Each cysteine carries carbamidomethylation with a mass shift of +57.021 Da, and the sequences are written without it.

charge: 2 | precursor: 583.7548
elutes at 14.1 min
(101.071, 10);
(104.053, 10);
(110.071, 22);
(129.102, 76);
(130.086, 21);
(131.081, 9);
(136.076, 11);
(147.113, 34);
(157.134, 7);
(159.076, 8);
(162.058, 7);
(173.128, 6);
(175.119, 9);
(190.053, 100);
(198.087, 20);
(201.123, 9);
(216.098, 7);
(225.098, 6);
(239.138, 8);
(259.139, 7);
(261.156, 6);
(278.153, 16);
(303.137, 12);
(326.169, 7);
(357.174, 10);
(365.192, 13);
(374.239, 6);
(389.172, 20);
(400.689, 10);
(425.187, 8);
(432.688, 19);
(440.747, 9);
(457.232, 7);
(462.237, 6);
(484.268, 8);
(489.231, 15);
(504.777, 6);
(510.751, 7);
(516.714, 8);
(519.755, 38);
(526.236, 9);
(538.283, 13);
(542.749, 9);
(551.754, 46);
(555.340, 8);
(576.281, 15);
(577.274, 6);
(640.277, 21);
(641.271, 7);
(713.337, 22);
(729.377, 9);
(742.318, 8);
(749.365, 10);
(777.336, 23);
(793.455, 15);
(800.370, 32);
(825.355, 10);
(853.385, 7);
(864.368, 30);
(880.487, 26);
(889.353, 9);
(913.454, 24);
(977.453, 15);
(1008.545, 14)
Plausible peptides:
1. (ac)-M(ox)LSHNTM(ox)MK: 98%
Modifications: acetylation on the N-terminus, oxidation on M1 and oxidation on M7
Precursor mass error: +1.8 ppm
Cleavages seen: 8 of 8
Protein's organism: Homo sapiens
Ions assigned:
| m/z | ion |
|---|---|
| 104.053 | imm M |
| 110.071 | imm H |
| 129.102 | y1-H2O |
| 130.086 | y1-NH3 |
| 147.113 | y1 |
| 162.058 | a1 |
| 173.128 | int LS-CO |
| 190.053 | b1 |
| 198.087 | int NT-H2O |
| 201.123 | int LS |
| 216.098 | int NT |
| 225.098 | int SH |
| 239.138 | b2-CH4SO |
| 278.153 | y2 |
| 303.137 | b2 |
| 326.169 | b3-CH4SO |
| 357.174 | y6-CH4SO²⁺ |
| 389.172 | y6²⁺ |
| 400.689 | y7-CH4SO²⁺ |
| 425.187 | y3 |
| 432.688 | y7²⁺ |
| 457.232 | y8-CH4SO²⁺ |
| 462.237 | y4-CH4SO |
| 489.231 | y8²⁺ |
| 526.236 | y4 |
| 551.754 | p-CH4SO²⁺ |
| 576.281 | y5-CH4SO |
| 577.274 | b5-CH4SO |
| 640.277 | y5 |
| 641.271 | b5 |
| 713.337 | y6-CH4SO |
| 742.318 | b6 |
| 777.336 | y6 |
| 800.370 | y7-CH4SO |
| 825.355 | b7-CH4SO |
| 864.368 | y7 |
| 889.353 | b7 |
| 913.454 | y8-CH4SO |
| 977.453 | y8 |

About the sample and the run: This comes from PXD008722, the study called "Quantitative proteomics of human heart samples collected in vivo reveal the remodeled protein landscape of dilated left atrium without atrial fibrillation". The sample is from Homo sapiens. Protein cleavage by trypsin. Note that the data were acquired on Q Exactive with HCD fragmentation.